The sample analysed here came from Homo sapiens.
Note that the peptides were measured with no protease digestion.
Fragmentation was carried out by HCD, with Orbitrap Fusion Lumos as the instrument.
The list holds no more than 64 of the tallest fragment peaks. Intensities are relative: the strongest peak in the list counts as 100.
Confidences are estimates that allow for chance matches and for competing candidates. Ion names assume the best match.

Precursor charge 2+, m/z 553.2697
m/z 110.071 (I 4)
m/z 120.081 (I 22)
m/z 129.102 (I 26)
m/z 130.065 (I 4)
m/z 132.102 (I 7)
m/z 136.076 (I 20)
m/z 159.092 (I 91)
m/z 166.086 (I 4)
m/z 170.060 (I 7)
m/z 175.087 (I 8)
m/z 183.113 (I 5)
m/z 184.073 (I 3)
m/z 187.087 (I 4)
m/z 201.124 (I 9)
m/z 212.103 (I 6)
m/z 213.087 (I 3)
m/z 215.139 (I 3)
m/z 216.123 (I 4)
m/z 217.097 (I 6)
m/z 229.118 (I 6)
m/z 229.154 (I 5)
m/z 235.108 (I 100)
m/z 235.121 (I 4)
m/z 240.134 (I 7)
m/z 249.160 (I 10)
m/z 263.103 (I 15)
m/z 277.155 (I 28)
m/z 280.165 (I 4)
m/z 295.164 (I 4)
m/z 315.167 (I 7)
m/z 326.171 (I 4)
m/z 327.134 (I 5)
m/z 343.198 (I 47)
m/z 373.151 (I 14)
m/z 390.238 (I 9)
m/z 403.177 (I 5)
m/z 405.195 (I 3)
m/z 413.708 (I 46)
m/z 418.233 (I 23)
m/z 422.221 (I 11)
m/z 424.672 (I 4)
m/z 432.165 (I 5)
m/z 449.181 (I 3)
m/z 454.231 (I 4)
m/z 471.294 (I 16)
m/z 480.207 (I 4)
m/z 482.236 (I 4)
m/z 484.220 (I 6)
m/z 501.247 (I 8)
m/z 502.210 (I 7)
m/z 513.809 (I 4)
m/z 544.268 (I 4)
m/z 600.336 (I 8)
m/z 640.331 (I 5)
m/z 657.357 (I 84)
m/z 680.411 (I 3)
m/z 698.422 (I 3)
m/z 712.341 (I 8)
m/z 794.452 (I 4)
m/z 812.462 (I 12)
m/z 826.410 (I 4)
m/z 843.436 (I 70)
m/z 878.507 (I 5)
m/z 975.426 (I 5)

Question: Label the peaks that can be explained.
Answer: 120.081 = imm(F), 132.102 = y1, 159.092 = imm(W), 212.103 = int PN, 229.118 = y2-NH3, 235.108 = a2, 263.103 = b2, 315.167 = int GEK, 326.171 = y3-NH3, 343.198 = y3, 373.151 = int WGE, 413.708 = y7-NH3++, 422.221 = y7++, 449.181 = b3, 471.294 = y4, 501.247 = int WGEK, 544.268 = precursor-H2O++, 600.336 = y5, 640.331 = y6-NH3, 657.357 = y6, 826.410 = y7-NH3, 843.436 = y7

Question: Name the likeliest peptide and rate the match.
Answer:
1. DFWGEKPNL, probability 0.99

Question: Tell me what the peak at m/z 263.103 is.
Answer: At m/z 263.103: b2, corresponding to the first 2 residues (DF), charge 1+.

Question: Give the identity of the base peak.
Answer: It is a2 at m/z 235.108: the first 2 residues (DF), charge 1+, minus CO.

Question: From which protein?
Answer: Complement C3 (C3, P01024), residues 1610 to 1618.